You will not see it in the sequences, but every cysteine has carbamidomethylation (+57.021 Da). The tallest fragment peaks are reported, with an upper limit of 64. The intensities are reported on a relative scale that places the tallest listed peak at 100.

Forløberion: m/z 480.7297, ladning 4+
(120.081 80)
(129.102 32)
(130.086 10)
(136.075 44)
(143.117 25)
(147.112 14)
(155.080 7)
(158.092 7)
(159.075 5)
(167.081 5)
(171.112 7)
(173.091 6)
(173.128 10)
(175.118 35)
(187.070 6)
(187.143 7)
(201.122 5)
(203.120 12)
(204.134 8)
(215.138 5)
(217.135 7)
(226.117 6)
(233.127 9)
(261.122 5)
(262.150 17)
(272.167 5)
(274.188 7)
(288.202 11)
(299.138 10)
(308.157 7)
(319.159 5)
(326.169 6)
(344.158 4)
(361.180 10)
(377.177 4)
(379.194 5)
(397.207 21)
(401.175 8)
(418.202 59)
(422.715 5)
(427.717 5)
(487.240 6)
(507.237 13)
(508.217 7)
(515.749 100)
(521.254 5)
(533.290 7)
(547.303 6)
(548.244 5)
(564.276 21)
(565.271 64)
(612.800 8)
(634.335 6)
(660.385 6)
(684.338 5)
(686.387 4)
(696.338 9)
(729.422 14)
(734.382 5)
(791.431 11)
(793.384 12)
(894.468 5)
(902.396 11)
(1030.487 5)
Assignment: KSDRPPYEGPPMFGGER
Reliability: 0.99
Mods: none | Elemental formula: C84H126N24O26S | Precursor mass error: -5.1 ppm | Intensity explained: 57% | Cleavages seen: 9 of 16 | Source protein: YLP motif-containing protein 1 (Ylpm1, Q9R0I7) | Species: Mus musculus | Measured neutral mass: 1918.890 Da
Identified fragments:
| m/z | ion |
|---|---|
| 515.75 | b9(2+) |
| 120.08 | imm. F |
| 565.27 | y5 |
| 418.20 | y4 |
| 136.08 | imm. Y |
| 175.12 | y1 |
| 564.28 | b10(2+) |
| 507.24 | b9-NH3(2+) |
| 361.18 | y3 |
| 233.13 | int. PY-CO |
| 401.18 | y4-NH3 |
| 612.80 | b11(2+) |
| 155.08 | int. GP |
| 158.09 | y1-NH3 |
| 487.24 | b8(2+) |
| 187.07 | int. EG |
| 1030.49 | b9 |
| 422.72 | b7(2+) |
| 548.24 | y5-NH3 |
| 261.12 | int. PY |
| 159.08 | int. EG-CO |
| 344.16 | y3-NH3 |

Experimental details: The specimen is from Mus musculus. Proteomic profiling of mouse male germ cells isolated at nine sub-stages of spermatogenesis, from spermatogonia through meiosis to round spermatids. Each sample's peptides were split into five high-pH fractions and each fraction was analysed three times. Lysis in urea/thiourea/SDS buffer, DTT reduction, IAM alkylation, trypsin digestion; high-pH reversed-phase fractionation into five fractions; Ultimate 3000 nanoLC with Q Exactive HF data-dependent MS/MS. Proteins were cut into peptides with trypsin. Spectra were recorded on Q Exactive HF using HCD fragmentation.